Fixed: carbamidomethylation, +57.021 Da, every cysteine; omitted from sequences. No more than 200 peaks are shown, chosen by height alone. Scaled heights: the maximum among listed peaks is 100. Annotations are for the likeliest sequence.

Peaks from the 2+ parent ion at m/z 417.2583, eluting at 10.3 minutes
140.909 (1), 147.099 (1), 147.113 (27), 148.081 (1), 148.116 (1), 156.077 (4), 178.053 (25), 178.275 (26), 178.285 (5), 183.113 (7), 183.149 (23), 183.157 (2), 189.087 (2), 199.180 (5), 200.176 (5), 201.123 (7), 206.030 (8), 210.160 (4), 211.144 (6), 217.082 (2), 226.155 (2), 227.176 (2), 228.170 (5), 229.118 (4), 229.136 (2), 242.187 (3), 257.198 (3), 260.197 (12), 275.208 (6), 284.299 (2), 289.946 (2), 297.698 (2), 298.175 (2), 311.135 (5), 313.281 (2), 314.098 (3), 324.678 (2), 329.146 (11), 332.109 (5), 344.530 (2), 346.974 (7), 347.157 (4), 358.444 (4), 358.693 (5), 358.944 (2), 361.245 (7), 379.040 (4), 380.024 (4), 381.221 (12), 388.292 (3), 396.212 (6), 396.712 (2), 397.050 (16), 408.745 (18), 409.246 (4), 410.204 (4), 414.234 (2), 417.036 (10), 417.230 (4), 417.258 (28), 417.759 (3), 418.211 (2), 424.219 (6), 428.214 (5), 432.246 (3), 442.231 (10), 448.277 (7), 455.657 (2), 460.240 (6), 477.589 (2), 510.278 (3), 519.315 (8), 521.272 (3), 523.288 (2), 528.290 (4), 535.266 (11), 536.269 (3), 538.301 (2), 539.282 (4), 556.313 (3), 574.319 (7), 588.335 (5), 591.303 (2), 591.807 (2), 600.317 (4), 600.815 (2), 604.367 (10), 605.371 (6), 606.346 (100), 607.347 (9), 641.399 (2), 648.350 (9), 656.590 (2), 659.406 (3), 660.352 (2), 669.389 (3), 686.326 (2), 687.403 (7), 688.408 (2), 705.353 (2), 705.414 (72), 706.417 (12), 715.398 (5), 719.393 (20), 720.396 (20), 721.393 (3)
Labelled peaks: 147.113 [y(1)], 260.197 [y(2)], 361.245 [y(3)], 448.277 [y(4)], 519.315 [y(5)], 606.346 [y(6)], 705.414 [y(7)], 228.170 [b(2)], 574.319 [b(6)], 687.403 [b(7)], 242.187 [y(2)-H2O], 588.335 [y(6)-H2O], 210.160 [b(2)-H2O], 211.144 [b(2)-NH3], 298.175 [b(3)-NH3], 556.313 [b(6)-H2O], 669.389 [b(7)-H2O], 200.176 [a(2)], 659.406 [a(7)], 408.745 [parent-NH3++], 417.258 [parent++], 189.087 [int. ST], 347.157 [int. SAST], 148.116 [y(1) isotope], 409.246 [parent-NH3++ isotope], 417.759 [parent++ isotope], 607.347 [y(6) isotope], 688.408 [b(7) isotope], 706.417 [y(7) isotope]
Interpretation: KVSASTLK
Probability: 99%
Molecular formula: C36H68N10O12
Mass error: +0.3 ppm
Explained intensity: 47%
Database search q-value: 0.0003
Observed mass: 832.502 Da

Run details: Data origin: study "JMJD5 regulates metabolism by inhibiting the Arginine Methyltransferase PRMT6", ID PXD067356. The study's record names Homo sapiens and Mus musculus. The sample: genotype: JMJD5 catalytically dead mutant. Peptides were generated by digestion with trypsin. Precursors were fragmented using HCD; instrument: Orbitrap Fusion Lumos.